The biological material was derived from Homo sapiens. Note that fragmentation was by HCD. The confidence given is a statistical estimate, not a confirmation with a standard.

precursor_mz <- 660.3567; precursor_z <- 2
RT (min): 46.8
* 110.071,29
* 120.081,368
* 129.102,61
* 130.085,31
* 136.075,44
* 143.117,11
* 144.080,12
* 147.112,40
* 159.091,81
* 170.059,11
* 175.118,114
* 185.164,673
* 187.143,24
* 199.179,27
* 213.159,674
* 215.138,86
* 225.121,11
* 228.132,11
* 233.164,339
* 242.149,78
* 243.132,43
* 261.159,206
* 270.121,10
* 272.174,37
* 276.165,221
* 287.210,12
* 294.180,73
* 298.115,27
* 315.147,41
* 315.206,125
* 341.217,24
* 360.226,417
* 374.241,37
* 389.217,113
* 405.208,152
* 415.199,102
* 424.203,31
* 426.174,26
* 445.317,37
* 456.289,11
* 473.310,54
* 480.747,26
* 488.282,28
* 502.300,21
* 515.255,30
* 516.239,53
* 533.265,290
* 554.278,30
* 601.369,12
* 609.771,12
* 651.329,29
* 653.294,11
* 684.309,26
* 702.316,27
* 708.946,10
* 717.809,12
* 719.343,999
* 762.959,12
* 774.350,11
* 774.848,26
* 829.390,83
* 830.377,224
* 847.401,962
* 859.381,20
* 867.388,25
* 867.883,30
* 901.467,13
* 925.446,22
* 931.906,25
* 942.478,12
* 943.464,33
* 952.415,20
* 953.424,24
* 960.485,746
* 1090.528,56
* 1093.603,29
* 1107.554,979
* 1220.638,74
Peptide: VLFLQWQETR
P(correct): 99%
Modifications: none | Molecular formula: C62H94N16O16 | Calculated mass: 1318.7034 Da | Precursor mass error: -3.4 ppm | From protein: N-acetyllactosaminide beta-1,3-N-acetylglucosaminyltransferase 3 (B3GNT3, Q9Y2A9) | Residues: 190-199
Explained peaks:
719.343  y(5)
1107.554  y(8)
847.401  y(6)
960.485  y(7)
213.159  b(2)
185.164  a(2)
360.226  b(3)
120.081  F immonium
233.164  int LF-CO
533.265  y(4)
830.377  y(6)-NH3
276.165  y(2)
261.159  int LF
405.208  y(3)
175.118  y(1)
389.217  int FLQ
415.199  y(6)-H2O²⁺
829.390  y(6)-H2O
159.091  W immonium
242.149  int LQ
1220.638  y(9)
1090.528  y(8)-NH3
473.310  b(4)
516.239  y(4)-NH3
315.147  int QW
374.241  int LFL
445.317  a(4)
943.464  y(7)-NH3
424.203  y(6)²⁺
515.255  y(4)-H2O
554.278  y(8)²⁺
702.316  y(5)-NH3
480.747  y(7)²⁺
502.300  int LFLQ
601.369  b(5)
942.478  y(7)-H2O